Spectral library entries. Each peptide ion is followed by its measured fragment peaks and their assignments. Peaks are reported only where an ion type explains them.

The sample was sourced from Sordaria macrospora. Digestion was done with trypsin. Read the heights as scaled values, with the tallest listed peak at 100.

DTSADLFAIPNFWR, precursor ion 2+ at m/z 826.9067
120.08	8	imm. F
159.08	2	internal-SA
175.12	10	y1
189.09	4	a2
199.07	4	b2-18
201.12	5	internal-DL-28
217.08	4	b2
229.12	3	internal-DL
274.10	8	internal-SAD
286.10	11	b3-18
357.14	9	b4-18
387.19	2	internal-SADL
472.17	3	b5-18
490.17	2	b5
585.24	3	b6-18
603.25	5	b6
702.34	11	y5-17
719.36	100	y5
821.36	4	b8
832.44	27	y6
903.48	47	y7
1050.55	39	y8
1163.63	7	y9
1164.63	7	y9 iso1
Match confidence: 99%